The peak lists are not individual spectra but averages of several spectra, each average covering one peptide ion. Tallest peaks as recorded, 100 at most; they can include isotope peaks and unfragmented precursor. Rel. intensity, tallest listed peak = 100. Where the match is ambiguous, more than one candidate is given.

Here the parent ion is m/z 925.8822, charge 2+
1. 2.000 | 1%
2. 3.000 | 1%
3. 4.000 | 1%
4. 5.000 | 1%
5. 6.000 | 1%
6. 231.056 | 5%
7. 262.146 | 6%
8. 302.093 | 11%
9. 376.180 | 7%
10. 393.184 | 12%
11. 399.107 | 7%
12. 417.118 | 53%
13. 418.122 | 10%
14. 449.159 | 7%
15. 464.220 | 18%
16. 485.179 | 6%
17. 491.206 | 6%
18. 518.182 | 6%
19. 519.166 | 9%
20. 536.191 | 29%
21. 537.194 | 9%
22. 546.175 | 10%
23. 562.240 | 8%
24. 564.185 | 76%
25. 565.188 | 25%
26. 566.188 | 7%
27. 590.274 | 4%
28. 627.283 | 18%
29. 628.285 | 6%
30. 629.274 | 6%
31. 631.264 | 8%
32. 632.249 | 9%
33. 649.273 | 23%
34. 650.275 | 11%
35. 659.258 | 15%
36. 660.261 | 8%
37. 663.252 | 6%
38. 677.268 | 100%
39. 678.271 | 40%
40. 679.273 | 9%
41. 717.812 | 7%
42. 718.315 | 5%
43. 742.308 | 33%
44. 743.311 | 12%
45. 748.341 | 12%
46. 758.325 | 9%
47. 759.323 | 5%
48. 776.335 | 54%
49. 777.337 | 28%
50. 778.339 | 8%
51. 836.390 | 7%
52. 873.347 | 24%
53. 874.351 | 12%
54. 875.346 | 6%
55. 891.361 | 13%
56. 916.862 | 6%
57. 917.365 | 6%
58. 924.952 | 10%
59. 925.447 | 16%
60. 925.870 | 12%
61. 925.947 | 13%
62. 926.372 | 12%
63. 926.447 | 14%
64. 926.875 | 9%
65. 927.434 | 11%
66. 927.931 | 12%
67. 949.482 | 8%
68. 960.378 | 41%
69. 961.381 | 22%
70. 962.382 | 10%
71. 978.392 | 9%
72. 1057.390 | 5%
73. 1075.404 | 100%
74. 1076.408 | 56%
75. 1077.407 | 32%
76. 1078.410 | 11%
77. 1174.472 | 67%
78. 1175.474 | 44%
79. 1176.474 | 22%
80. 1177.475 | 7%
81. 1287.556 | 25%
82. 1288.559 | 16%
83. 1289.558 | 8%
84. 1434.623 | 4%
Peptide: DDADFLVDSMDYAMSR, 99%
Modified residues: none; Elemental formula: C77H115N19O30S2; Matched intensity: 89%; Bond coverage: 13 of 15; Order not shown by the fragments: S15-R16
Interpreted peaks:
- b2, 231.056
- y2, 262.146
- b3, 302.093
- internal DFL, 376.180
- y3, 393.184
- b4-18, 399.107
- b4, 417.118
- b4 isotope, 418.122
- internal DADF, 449.159
- y4, 464.220
- a5, 536.191
- a5 isotope, 537.194
- b5-18, 546.175
- b5, 564.185
- b5 isotope, 565.188
- b5 2nd isotope, 566.188
- y5, 627.283
- y5 isotope, 628.285
- a6, 649.273
- a6 isotope, 650.275
- b6-18, 659.258
- b6-18 isotope, 660.261
- b6, 677.268
- b6 isotope, 678.271
- b6 2nd isotope, 679.273
- y12^2+, 717.812
- y12^2+ isotope, 718.315
- y6, 742.308
- y6 isotope, 743.311
- a7, 748.341
- b7-18, 758.325
- b7-18 isotope, 759.323
- b7, 776.335
- b7 isotope, 777.337
- b7 2nd isotope, 778.339
- y7, 873.347
- y7 isotope, 874.351
- y7 2nd isotope, 875.346
- b8, 891.361
- prec-18^2+, 916.862
- prec-18^2+ isotope, 917.365
- prec^2+, 925.870
- prec^2+ isotope, 926.372
- prec^2+ 2nd isotope, 926.875
- y8, 960.378
- y8 isotope, 961.381
- y8 2nd isotope, 962.382
- b9, 978.392
- y9-18, 1057.390
- y9, 1075.404
- y9 isotope, 1076.408
- y9 2nd isotope, 1077.407
- y9 3rd isotope, 1078.410
- y10, 1174.472
- y10 isotope, 1175.474
- y10 2nd isotope, 1176.474
- y10 3rd isotope, 1177.475
- y11, 1287.556
- y11 isotope, 1288.559
- y11 2nd isotope, 1289.558
- y12, 1434.623

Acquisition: The specimen is from Zea mays. Fragmented using CID.